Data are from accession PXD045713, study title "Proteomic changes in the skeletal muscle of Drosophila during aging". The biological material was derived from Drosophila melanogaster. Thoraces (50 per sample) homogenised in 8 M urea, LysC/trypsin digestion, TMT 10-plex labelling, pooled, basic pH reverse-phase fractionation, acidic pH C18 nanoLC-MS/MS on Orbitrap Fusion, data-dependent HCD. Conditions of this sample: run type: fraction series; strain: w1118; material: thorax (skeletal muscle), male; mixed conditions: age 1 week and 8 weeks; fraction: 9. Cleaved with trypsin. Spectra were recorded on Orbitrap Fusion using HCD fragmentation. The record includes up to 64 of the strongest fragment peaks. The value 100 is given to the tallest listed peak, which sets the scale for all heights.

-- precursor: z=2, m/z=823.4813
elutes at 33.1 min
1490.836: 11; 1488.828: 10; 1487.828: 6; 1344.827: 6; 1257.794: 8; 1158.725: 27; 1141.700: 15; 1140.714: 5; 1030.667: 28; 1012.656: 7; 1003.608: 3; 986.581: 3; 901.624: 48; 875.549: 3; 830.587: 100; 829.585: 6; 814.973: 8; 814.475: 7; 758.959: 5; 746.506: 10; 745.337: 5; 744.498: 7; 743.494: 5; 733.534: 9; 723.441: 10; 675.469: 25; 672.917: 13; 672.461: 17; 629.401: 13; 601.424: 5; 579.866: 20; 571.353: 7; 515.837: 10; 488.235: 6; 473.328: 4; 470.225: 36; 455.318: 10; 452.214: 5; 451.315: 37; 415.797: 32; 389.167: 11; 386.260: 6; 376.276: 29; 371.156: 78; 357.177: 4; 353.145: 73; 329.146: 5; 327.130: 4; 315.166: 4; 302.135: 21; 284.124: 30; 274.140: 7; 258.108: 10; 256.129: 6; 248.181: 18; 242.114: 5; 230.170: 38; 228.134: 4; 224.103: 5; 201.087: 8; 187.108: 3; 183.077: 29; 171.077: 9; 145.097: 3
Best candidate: (+42.01)-SATSVQEAPK(+229.16)K(+229.16)
Conf.: 0.99
Modifications: acetylation on the N-terminus, a TMT 6/10/11-plex tag on K10 and a TMT 6/10/11-plex tag on K11 | Elemental formula: C66[13C]8H126N16[15N]2O23 | Mass error: +1.7 ppm | Bond coverage: 10 of 10 | Source protein: Mitochondrial 2-oxoglutarate/malate carrier protein (Dmel\CG1907, Q9VAJ9) | Protein positions: 2-12 | Neutral mass: 1644.948 Da | Order not fixed by the main ion series: none
What each peak is:
1490.836: 11 unassigned; 1488.828: 10 unassigned; 1487.828: 6 unassigned; 1344.827: 6 y8; 1257.794: 8 y7; 1158.725: 27 y6; 1141.700: 15 y6-NH3; 1140.714: 5 y6-H2O; 1030.667: 28 y5; 1012.656: 7 y5-H2O; 1003.608: 3 unassigned; 986.581: 3 unassigned; 901.624: 48 y4; 875.549: 3 unassigned; 830.587: 100 y3; 829.585: 6 unassigned; 814.973: 8 precursor-NH3++; 814.475: 7 precursor-H2O++; 758.959: 5 y10++; 746.506: 10 unassigned; 745.337: 5 b7; 744.498: 7 unassigned; 743.494: 5 unassigned; 733.534: 9 y2; 723.441: 10 y9++; 675.469: 25 unassigned; 672.917: 13 y8++; 672.461: 17 unassigned; 629.401: 13 y7++; 601.424: 5 unassigned; 579.866: 20 y6++; 571.353: 7 y6-NH3++; 515.837: 10 y5++; 488.235: 6 b5; 473.328: 4 unassigned; 470.225: 36 b5-H2O; 455.318: 10 internal PK(+229.16); 452.214: 5 unassigned; 451.315: 37 unassigned; 415.797: 32 unassigned; 389.167: 11 b4; 386.260: 6 unassigned; 376.276: 29 y1; 371.156: 78 b4-H2O; 357.177: 4 internal VQE; 353.145: 73 unassigned; 329.146: 5 internal QEA; 327.130: 4 unassigned; 315.166: 4 internal SVQ; 302.135: 21 b3; 284.124: 30 b3-H2O; 274.140: 7 a3; 258.108: 10 internal QE; 256.129: 6 unassigned; 248.181: 18 unassigned; 242.114: 5 unassigned; 230.170: 38 whole tag; 228.134: 4 internal VQ; 224.103: 5 unassigned; 201.087: 8 b2; 187.108: 3 internal SV; 183.077: 29 b2-H2O; 171.077: 9 unassigned; 145.097: 3 unassigned